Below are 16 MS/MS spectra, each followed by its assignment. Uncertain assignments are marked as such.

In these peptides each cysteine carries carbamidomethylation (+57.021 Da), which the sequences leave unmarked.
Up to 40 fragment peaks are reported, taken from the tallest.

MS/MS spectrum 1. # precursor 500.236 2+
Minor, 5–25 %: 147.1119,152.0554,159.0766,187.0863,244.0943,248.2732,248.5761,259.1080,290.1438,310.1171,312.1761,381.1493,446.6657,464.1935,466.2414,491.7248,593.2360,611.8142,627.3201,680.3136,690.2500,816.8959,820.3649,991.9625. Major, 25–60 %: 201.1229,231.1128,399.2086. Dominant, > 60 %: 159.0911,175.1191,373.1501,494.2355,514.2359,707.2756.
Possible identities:
- (pyro)-QFNLDSHR - 99%
Calculated monoisotopic mass: 998.4570 Da | Backbone bonds with an ion: 6 of 7 | Order not fixed by the main ion series: Q1-F2
Peak identities: 175.1191 [y1 +R], 312.1761 [y2 +H], 399.2086 [y3 +S], 514.2359 [y4 +D], 627.3201 [y5 +L], 259.1080 [b2 +(pyro)-QF], 373.1501 [b3 +N], 231.1128 [a2], 491.7248 [prec-NH3^2+]

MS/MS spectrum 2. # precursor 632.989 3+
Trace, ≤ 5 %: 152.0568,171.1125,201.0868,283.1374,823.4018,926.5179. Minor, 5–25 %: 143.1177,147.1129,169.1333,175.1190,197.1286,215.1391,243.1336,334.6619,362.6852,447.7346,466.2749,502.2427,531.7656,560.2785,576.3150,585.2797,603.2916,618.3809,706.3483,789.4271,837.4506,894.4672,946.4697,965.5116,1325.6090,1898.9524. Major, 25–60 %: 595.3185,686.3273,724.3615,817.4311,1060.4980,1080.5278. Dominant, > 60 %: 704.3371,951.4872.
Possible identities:
- DRMVTTLEGGLEEYRK - 99%
Calculated monoisotopic mass: 1895.9411 Da | Backbone bonds with an ion: 11 of 15 | Order not fixed by the main ion series: D1-V4, Y14-R15
Peak identities: 147.1129 [y1 +K], 466.2749 [y3 +YR], 595.3185 [y4 +E], 724.3615 [y5 +E], 362.6852 [y5^2+], 837.4506 [y6 +L], 894.4672 [y7 +G], 447.7346 [y7^2+], 951.4872 [y8 +G], 1080.5278 [y9 +E], 502.2427 [b4], 603.2916 [b5 +T], 704.3371 [b6 +T], 817.4311 [b7 +L], 946.4697 [b8 +E], 1060.4980 [b10 +GG], 706.3483 [y5-H2O], 531.7656 [y9-H2O^2+], 585.2797 [b5-H2O], 686.3273 [b6-H2O], 789.4271 [a7], 143.1177 [int(GL-CO)], 171.1125 [int(GL)], 197.1286 [int(TL-H2O)], 215.1391 [int(TL)], 243.1336 [int(LE)]

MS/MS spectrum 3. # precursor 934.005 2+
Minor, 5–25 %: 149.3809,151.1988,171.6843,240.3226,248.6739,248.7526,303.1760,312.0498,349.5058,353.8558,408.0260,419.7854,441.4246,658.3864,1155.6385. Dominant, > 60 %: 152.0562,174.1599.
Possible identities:
- ENNQLLQQQILLEQR - 60%
- another sequence or form - 40%
Peak identities: 303.1760 [y2 +QR], 658.3864 [y5 +LLE], 1155.6385 [y9]

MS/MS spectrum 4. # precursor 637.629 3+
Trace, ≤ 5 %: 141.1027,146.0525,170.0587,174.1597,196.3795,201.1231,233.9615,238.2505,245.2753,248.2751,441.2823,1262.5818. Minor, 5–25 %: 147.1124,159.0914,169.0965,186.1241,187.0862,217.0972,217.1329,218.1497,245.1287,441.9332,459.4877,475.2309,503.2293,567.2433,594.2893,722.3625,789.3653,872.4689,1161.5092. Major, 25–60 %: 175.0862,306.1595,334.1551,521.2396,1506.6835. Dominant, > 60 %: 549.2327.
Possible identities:
- FWAPFTAETHENFDAK - 90%
Calculated monoisotopic mass: 1909.8635 Da | Backbone bonds with an ion: 6 of 15 | Order not fixed by the main ion series: F1-W2, P4-T6, A7-E11, N12-D14
Peak identities: 147.1124 [y1 +K], 218.1497 [y2 +A], 594.2893 [y5 +NFD], 1161.5092 [y10], 1506.6835 [y13 +PFT], 789.3653 [y14^2+ +A], 334.1551 [b2 +FW], 201.1231 [y2-NH3], 306.1595 [a2], 159.0914 [imm(W)]

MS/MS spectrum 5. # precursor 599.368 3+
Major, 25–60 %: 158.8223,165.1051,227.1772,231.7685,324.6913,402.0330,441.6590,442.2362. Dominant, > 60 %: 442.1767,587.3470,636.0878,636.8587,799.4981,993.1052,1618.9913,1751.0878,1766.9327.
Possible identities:
- ILSSATTPLIIVGAQALK - 60%
- another sequence or form - 40%
Peak identities: 587.3470 [y6], 799.4981 [y8 +IV], 227.1772 [b2 +IL]

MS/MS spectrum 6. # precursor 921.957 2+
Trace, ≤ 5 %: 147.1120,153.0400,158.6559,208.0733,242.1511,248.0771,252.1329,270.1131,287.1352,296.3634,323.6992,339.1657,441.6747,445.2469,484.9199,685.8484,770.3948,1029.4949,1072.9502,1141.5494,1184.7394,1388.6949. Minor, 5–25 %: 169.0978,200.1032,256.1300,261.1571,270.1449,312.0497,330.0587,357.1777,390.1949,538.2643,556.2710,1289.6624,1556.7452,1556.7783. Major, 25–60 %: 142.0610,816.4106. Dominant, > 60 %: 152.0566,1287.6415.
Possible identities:
- AQSPATPSSSLPTDIENK - 90%
Calculated monoisotopic mass: 1841.9007 Da | Backbone bonds with an ion: 8 of 17 | Order not fixed by the main ion series: A1-Q2, P4-A5, P7-L11, P12-I15
Peak identities: 147.1120 [y1 +K], 261.1571 [y2 +N], 390.1949 [y3 +E], 816.4106 [y7], 1287.6415 [y12], 1388.6949 [y13 +T], 1556.7783 [y15 +PA], 200.1032 [b2 +AQ], 287.1352 [b3 +S], 556.2710 [b6 +PAT], 685.8484 [y13-H2O^2+], 270.1131 [b3-NH3], 538.2643 [b6-H2O], 169.0978 [int(PA)], 252.1329 [int(PAT-H2O)], 256.1300 [int(SPA)], 270.1449 [int(PAT)], 339.1657 [int(IEN-H2O)], 357.1777 [int(IEN)]

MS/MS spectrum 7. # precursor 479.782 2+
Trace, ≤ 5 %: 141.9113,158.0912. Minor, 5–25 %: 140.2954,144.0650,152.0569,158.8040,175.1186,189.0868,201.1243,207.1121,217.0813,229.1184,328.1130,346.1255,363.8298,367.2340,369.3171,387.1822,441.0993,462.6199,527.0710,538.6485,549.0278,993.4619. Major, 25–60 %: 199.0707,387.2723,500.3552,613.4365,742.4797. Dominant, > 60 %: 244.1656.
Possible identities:
- DTELIVLR - 99%
Calculated monoisotopic mass: 957.5495 Da | Backbone bonds with an ion: 5 of 7 | Order not fixed by the main ion series: D1-T2, V6-L7
Peak identities: 175.1186 [y1 +R], 387.2723 [y3 +VL], 500.3552 [y4 +I], 613.4365 [y5 +L], 742.4797 [y6 +E], 217.0813 [b2 +DT], 346.1255 [b3 +E], 158.0912 [y1-NH3], 199.0707 [b2-H2O], 328.1130 [b3-H2O], 189.0868 [a2]

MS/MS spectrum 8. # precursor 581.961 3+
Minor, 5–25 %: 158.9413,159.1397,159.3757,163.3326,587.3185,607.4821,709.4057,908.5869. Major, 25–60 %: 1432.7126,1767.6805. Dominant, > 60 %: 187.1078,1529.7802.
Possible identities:
- DVPCVELDRAEAITR - 60%
- another sequence or form - 40%
Peak identities: 587.3185 [y10^2+], 1432.7126 [y12 +CV], 1529.7802 [y13 +P], 187.1078 [a2]

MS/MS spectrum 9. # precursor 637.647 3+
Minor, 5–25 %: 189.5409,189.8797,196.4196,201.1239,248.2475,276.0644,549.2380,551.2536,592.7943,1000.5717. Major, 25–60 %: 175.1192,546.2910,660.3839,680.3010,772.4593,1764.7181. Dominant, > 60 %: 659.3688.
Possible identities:
- HNAEVEACDLLIEIER - 90%
Calculated monoisotopic mass: 1909.9204 Da | Backbone bonds with an ion: 7 of 15 | Order not fixed by the main ion series: H1-V5, A7-C8, D9-L10, E13-E15
Peak identities: 175.1192 [y1 +R], 546.2910 [y4 +EIE], 659.3688 [y5 +I], 772.4593 [y6 +L], 1000.5717 [y8 +DL], 551.2536 [b5], 680.3010 [b6 +E], 276.0644 [int(CD)]

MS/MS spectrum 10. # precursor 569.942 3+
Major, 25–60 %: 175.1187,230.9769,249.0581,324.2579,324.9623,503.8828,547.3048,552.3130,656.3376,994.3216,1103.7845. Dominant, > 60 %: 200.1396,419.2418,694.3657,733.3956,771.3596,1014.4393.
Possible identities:
- DGREVVDDQFQMIR - 90%
Calculated monoisotopic mass: 1706.8046 Da | Backbone bonds with an ion: 6 of 13 | Order not fixed by the main ion series: D1-V6, D8-Q9, M12-I13
Peak identities: 175.1187 [y1 +R], 419.2418 [y3 +MI], 547.3048 [y4 +Q], 694.3657 [y5 +F], 656.3376 [b6], 771.3596 [b7 +D], 1014.4393 [b9 +DQ]

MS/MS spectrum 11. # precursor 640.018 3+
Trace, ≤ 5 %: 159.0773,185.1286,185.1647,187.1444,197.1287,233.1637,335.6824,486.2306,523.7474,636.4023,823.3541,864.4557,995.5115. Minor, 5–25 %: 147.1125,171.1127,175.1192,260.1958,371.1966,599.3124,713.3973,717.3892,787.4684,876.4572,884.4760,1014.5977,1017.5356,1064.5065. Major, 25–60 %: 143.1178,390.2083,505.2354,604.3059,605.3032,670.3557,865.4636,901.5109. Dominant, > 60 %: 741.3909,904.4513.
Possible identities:
- RAEELAAYLNSAQQLLK - 99%
Calculated monoisotopic mass: 1917.0320 Da | Backbone bonds with an ion: 10 of 16 | Order not fixed by the main ion series: R1-E4, S11-Q14
Peak identities: 147.1125 [y1 +K], 260.1958 [y2 +L], 187.1444 [y3^2+ +L], 787.4684 [y7], 901.5109 [y8 +N], 1014.5977 [y9 +L], 486.2306 [b4], 599.3124 [b5 +L], 670.3557 [b6 +A], 335.6824 [b6^2+], 741.3909 [b7 +A], 371.1966 [b7^2+], 904.4513 [b8 +Y], 1017.5356 [b9 +L], 884.4760 [y8-NH3], 713.3973 [a7], 876.4572 [a8], 159.0773 [int(SA)], 185.1286 [int(LA)]

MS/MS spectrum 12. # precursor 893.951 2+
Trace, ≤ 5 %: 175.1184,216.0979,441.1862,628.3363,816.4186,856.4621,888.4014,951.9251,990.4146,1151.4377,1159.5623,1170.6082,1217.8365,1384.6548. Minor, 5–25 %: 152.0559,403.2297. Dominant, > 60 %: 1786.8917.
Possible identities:
- SRLVGDLDDAQVDVER - 90%
Calculated monoisotopic mass: 1785.8857 Da | Backbone bonds with an ion: 5 of 15 | Order not fixed by the main ion series: S1-D6, L7-D8, A10-D13, V14-E15
Peak identities: 175.1184 [y1 +R], 403.2297 [y3 +VE], 816.4186 [y7], 1159.5623 [y10 +LDD], 628.3363 [b6], 856.4621 [b8 +LD], 1384.6548 [b13], 1786.8917 [prec]

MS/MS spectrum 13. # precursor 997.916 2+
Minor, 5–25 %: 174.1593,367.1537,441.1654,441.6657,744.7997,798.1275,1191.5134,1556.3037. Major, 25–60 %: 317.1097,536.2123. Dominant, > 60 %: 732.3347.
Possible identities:
- SNDICVDGECLPVGCDGK - 60%
- another sequence or form - 40%
Peak identities: 536.2123 [y5], 732.3347 [y7 +PV], 1191.5134 [y11], 317.1097 [b3 +SND]

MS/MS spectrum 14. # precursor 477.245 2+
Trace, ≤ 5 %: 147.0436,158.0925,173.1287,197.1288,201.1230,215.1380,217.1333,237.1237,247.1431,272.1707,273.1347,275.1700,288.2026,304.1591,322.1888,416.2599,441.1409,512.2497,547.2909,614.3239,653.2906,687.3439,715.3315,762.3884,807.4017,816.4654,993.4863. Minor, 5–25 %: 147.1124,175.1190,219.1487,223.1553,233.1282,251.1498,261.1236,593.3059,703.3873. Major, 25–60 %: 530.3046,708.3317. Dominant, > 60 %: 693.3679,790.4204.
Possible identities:
- YPYNQLR - 99%
Calculated monoisotopic mass: 952.4767 Da | Backbone bonds with an ion: 6 of 6 | Order not fixed by the main ion series: none
Peak identities: 175.1190 [y1 +R], 288.2026 [y2 +L], 416.2599 [y3 +Q], 530.3046 [y4 +N], 693.3679 [y5 +Y], 790.4204 [y6 +P], 261.1236 [b2 +YP], 158.0925 [y1-NH3], 233.1282 [a2]

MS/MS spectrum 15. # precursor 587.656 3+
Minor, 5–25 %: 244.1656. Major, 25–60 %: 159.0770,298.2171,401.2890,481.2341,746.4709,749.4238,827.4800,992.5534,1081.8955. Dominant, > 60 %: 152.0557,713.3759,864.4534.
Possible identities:
- KVELENIADGQYLLR - 90%
Calculated monoisotopic mass: 1759.9468 Da | Backbone bonds with an ion: 4 of 14 | Order not fixed by the main ion series: K1-N6, I7-A8, G10-Y12, L13-R15
Peak identities: 401.2890 [y3 +LLR], 749.4238 [y6 +GQY], 864.4534 [y7 +D], 713.3759 [b6]

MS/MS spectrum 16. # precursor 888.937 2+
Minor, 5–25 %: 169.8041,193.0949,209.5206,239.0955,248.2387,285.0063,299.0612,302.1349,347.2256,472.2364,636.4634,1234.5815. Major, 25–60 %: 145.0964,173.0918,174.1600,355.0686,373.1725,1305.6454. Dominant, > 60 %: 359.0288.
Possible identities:
- TAEAVASEEAAVIEVCK - 90%
Calculated monoisotopic mass: 1775.8611 Da | Backbone bonds with an ion: 5 of 16 | Order not fixed by the main ion series: T1-A2, S7-K17
Peak identities: 1234.5815 [y11], 1305.6454 [y12 +A], 173.0918 [b2 +TA], 302.1349 [b3 +E], 373.1725 [b4 +A], 472.2364 [b5 +V], 145.0964 [a2]

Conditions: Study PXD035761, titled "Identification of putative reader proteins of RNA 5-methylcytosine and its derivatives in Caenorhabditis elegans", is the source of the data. Organism: Caenorhabditis elegans. Whole-worm lysate pulldown with biotinylated modified RNA baits; TCEP reduction, iodoacetamide alkylation, Lys-C/trypsin digestion, C18 desalting; nano RP-LC (50 cm EASY-Spray C18, 4 h gradient) on Q Exactive, DDA top-15 HCD; MaxQuant, iBAQ. The peptides come from proteins digested with trypsin. The instrument was Q Exactive. Fragment m/z values are singly charged equivalents where a charge could be assigned, and as recorded otherwise.